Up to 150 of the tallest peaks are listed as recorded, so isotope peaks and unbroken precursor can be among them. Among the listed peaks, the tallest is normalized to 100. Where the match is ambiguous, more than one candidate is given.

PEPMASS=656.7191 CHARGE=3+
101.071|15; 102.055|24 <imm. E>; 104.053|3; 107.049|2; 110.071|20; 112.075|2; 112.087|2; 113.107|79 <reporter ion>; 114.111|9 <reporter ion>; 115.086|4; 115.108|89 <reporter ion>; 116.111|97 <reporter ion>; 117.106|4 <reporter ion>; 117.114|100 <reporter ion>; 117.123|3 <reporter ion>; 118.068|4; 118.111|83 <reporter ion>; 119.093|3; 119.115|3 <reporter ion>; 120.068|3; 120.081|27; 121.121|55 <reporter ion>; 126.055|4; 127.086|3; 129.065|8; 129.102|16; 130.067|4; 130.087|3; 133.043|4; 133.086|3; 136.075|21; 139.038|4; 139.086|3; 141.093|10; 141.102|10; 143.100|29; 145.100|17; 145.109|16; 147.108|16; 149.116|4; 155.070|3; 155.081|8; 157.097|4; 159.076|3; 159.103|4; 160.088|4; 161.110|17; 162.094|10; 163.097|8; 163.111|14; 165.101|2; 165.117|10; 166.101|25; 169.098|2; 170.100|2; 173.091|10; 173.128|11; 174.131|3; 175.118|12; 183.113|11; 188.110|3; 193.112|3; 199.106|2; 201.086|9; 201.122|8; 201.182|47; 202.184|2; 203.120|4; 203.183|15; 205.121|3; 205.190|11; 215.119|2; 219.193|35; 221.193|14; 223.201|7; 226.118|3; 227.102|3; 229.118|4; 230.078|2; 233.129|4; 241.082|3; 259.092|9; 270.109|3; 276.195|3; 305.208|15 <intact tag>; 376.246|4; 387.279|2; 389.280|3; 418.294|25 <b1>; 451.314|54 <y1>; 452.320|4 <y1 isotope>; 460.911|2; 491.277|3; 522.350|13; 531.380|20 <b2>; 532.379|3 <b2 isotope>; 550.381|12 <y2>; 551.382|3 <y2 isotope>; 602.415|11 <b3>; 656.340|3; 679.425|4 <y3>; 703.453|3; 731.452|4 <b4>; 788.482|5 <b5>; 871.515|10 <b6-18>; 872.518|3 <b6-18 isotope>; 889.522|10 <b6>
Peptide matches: {"(itraq8)-LIAEGTVTAEEVK(itraq8)": "99%"}
Mods: an iTRAQ 8-plex tag on the N-terminus and an iTRAQ 8-plex tag on K13 | Molecular formula: C73[13C]14H150N20[15N]2O28 | Error: -2.3 ppm | Intensity explained: 53% | Cleavages seen: 9 of 12 | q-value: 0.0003 | Source protein: 2-oxoglutarate dehydrogenase, mitochondrial (Ogdh1, A8JNU6) | Species: Drosophila melanogaster

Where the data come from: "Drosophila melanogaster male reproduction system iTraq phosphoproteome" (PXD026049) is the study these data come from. The sample is from Drosophila melanogaster. The sample: material: male reproductive system (testis, accessory gland, ejaculatory duct, ejaculatory bulb); extract: TiO2 phosphopeptide enrichment; mixed conditions: Wolbachia wMel-infected and uninfected males, 3 replicates each. The protease used was trypsin. Acquired on Q Exactive HF with HCD.